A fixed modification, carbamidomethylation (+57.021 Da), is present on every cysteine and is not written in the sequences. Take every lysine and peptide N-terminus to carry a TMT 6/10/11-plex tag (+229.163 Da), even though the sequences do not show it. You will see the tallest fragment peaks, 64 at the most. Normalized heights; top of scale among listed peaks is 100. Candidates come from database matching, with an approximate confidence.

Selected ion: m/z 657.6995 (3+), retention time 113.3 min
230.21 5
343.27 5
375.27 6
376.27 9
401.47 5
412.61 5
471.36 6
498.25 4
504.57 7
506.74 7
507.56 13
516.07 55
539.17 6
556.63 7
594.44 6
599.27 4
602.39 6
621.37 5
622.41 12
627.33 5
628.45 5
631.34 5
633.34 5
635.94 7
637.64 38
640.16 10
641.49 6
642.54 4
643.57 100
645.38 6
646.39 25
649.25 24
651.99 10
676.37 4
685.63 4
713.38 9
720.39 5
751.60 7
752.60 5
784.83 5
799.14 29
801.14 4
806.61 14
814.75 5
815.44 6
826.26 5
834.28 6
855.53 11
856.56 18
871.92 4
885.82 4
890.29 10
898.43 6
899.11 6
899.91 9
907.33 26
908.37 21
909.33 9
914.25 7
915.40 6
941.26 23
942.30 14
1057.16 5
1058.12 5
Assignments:
b1+	343.27
y3+	375.27
b2+	471.36
y8++	516.07
b3+	599.27
y5+	633.34
parent-H2O+++	651.99
b4+	713.38
b11++	799.14
b12++	855.53
b13++	899.11
Top hit: IQQNLDQLREELSR
Confidence: very high
Alternatives: none found
Mods: only the fixed ones
Molecular formula: C80[13C]4H144N25[15N]O28
Calculated monoisotopic mass: 1970.0748 Da
Intensity explained: 21%
Cleavages seen: 9 of 13
From protein: Apolipoprotein A-V (APOA5, Q6Q788)
Residues: 246-259
Observed mass: 1970.077 Da
Stretches of unproven order: L5-D6, Q7-R9

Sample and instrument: The origin of the sample is Homo sapiens. Conditions of this sample: run type: fraction series; material: hiPSC-derived pancreatic endocrine cells and adult pancreatic islets (mixed in TMT pool); extract: basic pH reversed-phase peptide fraction. The sample was digested using trypsin. The spectra come from Orbitrap Fusion, and fragmentation was by CID. Fragment masses are of low resolution, good to about 0.5 m/z.